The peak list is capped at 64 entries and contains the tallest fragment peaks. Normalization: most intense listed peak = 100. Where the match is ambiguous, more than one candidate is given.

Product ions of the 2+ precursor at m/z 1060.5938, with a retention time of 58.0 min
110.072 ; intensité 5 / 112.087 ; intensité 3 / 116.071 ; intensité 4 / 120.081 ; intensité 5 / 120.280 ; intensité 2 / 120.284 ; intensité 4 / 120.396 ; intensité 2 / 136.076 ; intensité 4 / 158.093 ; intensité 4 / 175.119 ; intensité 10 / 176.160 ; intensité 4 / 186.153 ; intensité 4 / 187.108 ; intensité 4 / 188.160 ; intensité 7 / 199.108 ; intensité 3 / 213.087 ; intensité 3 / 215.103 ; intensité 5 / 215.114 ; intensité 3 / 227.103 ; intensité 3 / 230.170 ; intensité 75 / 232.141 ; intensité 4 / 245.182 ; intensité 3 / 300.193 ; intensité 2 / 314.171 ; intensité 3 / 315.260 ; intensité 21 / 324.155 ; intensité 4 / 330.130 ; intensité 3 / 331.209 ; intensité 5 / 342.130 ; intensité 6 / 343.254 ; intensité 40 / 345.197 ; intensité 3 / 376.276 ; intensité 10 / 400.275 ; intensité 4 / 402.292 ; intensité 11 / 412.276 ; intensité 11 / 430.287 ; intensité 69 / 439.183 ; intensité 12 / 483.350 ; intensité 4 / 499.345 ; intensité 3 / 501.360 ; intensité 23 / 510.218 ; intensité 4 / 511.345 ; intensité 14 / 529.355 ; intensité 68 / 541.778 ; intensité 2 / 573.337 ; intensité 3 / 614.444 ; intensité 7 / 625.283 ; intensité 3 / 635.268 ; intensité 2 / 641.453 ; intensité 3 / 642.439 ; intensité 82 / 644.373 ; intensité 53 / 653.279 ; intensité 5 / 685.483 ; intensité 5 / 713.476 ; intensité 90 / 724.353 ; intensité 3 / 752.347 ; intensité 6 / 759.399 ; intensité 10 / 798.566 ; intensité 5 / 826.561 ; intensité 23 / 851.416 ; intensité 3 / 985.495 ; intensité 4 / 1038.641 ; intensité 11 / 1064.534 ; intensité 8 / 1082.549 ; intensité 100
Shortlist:
#1 [TMT6plex]-LSVLALPDPPEDAE[Methyl]VVGR: moderate, 80%
Measured neutral mass: 2119.173 Da
Matched peaks:
m/z 112.087: immonium R-NH3
m/z 158.093: y1-NH3
m/z 175.119: y1
m/z 187.108: int SV
m/z 199.108: int PE-CO
m/z 213.087: int PD
m/z 215.103: int AE[Methyl]
m/z 215.114: y2-NH3
m/z 227.103: int PE
m/z 230.170: cleaved tag
m/z 232.141: y2
m/z 300.193: int SVL
m/z 314.171: int AE[Methyl]V
m/z 315.260: a1
m/z 324.155: int PPE
m/z 330.130: int DAE[Methyl]
m/z 331.209: y3
m/z 342.130: int PED
m/z 343.254: b1
m/z 402.292: a2
m/z 412.276: b2-H2O
m/z 430.287: b2
m/z 439.183: int DPPE
m/z 501.360: a3
m/z 510.218: int PPEDA
m/z 511.345: b3-H2O
m/z 529.355: b3
m/z 541.778: y10^2
m/z 573.337: y5
m/z 614.444: a4
m/z 642.439: b4
m/z 644.373: y6
m/z 653.279: int PPEDAE[Methyl]
m/z 685.483: a5
m/z 713.476: b5
m/z 759.399: y7
m/z 798.566: a6
m/z 826.561: b6
m/z 985.495: y9
m/z 1038.641: b8
m/z 1064.534: y10-H2O
m/z 1082.549: y10

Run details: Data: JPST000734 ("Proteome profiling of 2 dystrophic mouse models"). Material from Mus musculus was analysed. Sample conditions: strain: C57BL/6 background; material: tibialis anterior muscle; health: mixed: healthy and Duchenne muscular dystrophy models; time: 80 weeks of age; multiplexed genotypes: wild type, mdx, mdx52 (3 mice each); fraction: IEF fraction 18. Cleavage enzyme: trypsin. Spectra were acquired by HCD fragmentation; the instrument was Q Exactive.